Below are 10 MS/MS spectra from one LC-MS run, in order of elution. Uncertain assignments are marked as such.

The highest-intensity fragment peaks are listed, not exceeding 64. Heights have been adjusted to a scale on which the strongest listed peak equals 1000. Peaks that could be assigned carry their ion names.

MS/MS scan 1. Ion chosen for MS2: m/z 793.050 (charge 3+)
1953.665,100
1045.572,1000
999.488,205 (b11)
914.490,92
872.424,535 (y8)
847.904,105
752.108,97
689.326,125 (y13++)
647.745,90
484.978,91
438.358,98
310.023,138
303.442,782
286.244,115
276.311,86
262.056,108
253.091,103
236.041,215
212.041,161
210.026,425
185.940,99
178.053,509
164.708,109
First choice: RVLGGGDGSAEPGVHDPNSDGVQR selected as M+1
Est. probability: 0.60
Observed mass: 2376.128 Da (M+1 peak)

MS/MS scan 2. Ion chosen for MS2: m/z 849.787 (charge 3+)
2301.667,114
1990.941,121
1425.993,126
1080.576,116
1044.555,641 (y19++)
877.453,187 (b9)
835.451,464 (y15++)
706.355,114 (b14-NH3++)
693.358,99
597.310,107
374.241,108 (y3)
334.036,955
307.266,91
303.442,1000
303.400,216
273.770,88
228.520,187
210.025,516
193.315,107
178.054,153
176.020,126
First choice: KSTAAPPSHPPTQQMVDASIKNLK selected as M+1
Est. probability: 0.60
Observed mass: 2546.339 Da (M+1 peak)

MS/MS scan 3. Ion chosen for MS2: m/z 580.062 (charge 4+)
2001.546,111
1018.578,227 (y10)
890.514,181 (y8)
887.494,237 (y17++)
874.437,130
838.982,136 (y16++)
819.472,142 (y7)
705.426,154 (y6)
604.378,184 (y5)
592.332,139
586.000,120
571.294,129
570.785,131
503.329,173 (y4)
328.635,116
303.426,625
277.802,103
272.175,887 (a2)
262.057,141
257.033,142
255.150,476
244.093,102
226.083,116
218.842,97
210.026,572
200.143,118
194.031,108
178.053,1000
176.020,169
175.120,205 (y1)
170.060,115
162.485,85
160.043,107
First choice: WLQDPSTTKLQGAANTTSLKR selected as M+1
Est. probability: 0.85
Mods: none; Molecular formula: C100H166N30O33; Calculated mass: 2315.2234 Da; Bonds covered: 9 of 20; Protein match: Uncharacterized protein, isoform C (Dvir\GJ16393, B4MF53); Location: 1553-1573; Observed mass: 2316.219 Da (M+1 peak)

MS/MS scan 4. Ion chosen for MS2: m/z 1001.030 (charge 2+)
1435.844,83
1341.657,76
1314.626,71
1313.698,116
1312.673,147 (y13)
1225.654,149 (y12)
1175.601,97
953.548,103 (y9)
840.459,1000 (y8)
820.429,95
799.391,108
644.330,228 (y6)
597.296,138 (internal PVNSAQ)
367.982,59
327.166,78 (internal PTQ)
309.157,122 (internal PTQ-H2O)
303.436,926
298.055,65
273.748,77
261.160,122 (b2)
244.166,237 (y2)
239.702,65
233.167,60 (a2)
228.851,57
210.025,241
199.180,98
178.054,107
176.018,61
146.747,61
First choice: FLTPTQSSNALPVNSAQPK selected as M+1
Est. probability: 0.90
Mods: none; Molecular formula: C88H142N24O29; Calculated mass: 1999.0375 Da; Bonds covered: 7 of 18; Protein match: Uncharacterized protein (Dvir\GJ21068, B4LN73); Location: 513-531; Observed mass: 2000.045 Da (M+1 peak)

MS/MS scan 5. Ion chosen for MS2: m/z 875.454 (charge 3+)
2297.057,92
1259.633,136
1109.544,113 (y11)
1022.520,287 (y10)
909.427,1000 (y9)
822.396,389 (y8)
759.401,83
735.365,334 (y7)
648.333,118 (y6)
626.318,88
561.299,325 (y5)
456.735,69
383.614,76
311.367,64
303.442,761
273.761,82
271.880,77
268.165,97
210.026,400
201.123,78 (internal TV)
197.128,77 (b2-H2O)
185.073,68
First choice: LTVEANIKNDLTSNSLSSSSPSTTR selected as M+2
Est. probability: 0.85
Mods: none; Molecular formula: C107H184N32O44; Calculated mass: 2621.3144 Da; Bonds covered: 7 of 24; Protein match: RanBD1 domain-containing protein (Dvir\GJ22132, B4LJM3); Location: 131-155; Observed mass: 2623.340 Da (M+2 peak)

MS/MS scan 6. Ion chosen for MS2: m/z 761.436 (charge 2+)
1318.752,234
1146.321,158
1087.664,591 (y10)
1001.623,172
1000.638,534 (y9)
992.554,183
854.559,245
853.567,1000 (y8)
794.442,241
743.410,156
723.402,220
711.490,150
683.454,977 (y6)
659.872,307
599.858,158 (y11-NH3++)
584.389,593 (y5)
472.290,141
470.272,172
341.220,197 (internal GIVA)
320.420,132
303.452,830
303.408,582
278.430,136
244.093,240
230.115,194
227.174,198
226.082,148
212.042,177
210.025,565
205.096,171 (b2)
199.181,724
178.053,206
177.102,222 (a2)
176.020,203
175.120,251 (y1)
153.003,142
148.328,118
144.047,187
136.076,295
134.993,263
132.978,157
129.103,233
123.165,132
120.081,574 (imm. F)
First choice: GFTQSFGIVAPIKR selected as M+1
Est. probability: 0.99
Mods: none; Molecular formula: C71H113N19O18; Calculated mass: 1519.8511 Da; Bonds covered: 7 of 13; Protein match: Uncharacterized protein (Dvir\GJ19311, B4M1I2); Location: 344-357; Observed mass: 1520.857 Da (M+1 peak)

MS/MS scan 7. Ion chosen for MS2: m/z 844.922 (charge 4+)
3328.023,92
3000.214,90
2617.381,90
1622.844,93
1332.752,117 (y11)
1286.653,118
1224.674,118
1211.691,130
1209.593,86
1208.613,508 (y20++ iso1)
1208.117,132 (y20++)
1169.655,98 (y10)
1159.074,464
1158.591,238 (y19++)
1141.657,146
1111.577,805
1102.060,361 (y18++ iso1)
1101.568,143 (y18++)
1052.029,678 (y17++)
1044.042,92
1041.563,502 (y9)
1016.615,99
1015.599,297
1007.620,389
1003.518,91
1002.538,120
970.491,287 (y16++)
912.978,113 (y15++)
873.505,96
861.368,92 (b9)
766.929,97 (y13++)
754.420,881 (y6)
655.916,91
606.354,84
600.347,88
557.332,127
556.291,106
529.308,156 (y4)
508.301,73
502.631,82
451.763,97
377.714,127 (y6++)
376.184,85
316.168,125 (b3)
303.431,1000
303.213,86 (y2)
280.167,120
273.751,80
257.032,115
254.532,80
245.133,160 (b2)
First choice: MLATGSNEGVVNVYDYESIYKSTVPQPEKR selected as M+2
Est. probability: 0.80
Lower-ranked matches: MLATGSNEGVVN[Deamidated]VYDYESIYKSTVPQPEKR selected as M+1, probability 0.15
Protein match: U3 small nucleolar RNA-associated protein 18 homolog (Dvir\GJ14994, B4MFP9); Location: 392-421; Observed mass: 3375.659 Da (M+2 peak)

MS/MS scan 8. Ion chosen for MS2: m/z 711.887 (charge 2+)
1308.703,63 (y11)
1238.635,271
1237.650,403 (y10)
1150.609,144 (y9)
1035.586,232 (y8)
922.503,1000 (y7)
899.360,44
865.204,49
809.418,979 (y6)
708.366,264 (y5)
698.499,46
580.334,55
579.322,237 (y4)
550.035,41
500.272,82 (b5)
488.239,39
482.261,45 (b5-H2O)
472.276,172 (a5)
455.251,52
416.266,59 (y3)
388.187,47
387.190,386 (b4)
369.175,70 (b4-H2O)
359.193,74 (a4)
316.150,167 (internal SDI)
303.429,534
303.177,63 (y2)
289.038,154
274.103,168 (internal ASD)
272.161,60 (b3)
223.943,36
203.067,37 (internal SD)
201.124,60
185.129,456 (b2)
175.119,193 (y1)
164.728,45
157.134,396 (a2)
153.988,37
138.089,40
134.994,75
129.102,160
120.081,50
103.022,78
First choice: LASDILTEYLQR selected as M+1
Est. probability: 0.99
Mods: none; Molecular formula: C63H104N16O21; Calculated mass: 1420.7562 Da; Bonds covered: 11 of 11; Protein match: Dynactin subunit 1 (Dvir\GJ14081, B4LCT4); Location: 1212-1223; Observed mass: 1421.759 Da (M+1 peak)

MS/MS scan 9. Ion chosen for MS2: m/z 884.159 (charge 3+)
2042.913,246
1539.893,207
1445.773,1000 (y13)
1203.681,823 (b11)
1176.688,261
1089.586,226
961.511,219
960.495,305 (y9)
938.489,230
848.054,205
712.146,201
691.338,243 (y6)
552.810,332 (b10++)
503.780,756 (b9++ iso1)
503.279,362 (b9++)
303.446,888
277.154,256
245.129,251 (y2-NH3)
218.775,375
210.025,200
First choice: ELIRVHGAEVVPFLQGLVTNDVSR selected as M+2
Est. probability: 0.60
Observed mass: 2649.455 Da (M+2 peak)

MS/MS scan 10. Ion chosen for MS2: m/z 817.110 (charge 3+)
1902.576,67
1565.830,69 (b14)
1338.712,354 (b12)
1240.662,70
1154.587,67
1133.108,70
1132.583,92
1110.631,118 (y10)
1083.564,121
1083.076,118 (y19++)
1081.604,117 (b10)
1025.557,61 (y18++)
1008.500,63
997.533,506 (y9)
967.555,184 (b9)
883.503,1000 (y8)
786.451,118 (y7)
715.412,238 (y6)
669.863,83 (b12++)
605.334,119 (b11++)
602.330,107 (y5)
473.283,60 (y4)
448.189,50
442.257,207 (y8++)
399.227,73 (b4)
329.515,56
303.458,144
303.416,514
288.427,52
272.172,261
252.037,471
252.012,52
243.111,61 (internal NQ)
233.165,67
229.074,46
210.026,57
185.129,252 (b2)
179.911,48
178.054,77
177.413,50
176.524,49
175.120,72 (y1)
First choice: ALVDVLREANQEINPALENLAR selected as M+1
Est. probability: 0.98
Mods: none; Molecular formula: C105H178N32O35; Calculated mass: 2447.3132 Da; Bonds covered: 14 of 21; Protein match: RNA helicase (Dvir\GJ14499, B4MBS5); Location: 645-666; Observed mass: 2448.308 Da (M+1 peak)

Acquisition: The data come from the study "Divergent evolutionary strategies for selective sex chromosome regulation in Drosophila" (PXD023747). Sample: Drosophila virilis. The study asks how the dosage compensation complex selects X-chromosome binding sites in Drosophila virilis compared with D. melanogaster. FLAG-tagged virilis MSL2 was affinity-purified and its interacting proteins identified by label-free mass spectrometry against FLAG-only control pull-downs, with 4 biological replicates each. FLAG pull-down; on-bead trypsin digestion, reduction, alkylation, desalting; Ultimate 3000 nanoLC, 15 cm ReproSil C18-AQ column, 50-min acetonitrile gradient; Q Exactive HF, data-dependent top-10 acquisition, label-free. The sample: treatment: FLAG pull-down of MSL2vir-FLAG; extract: anti-FLAG affinity purification, on-bead tryptic digest. Protein digestion was performed with trypsin. Fragmentation by HCD; spectra measured on Q Exactive HF.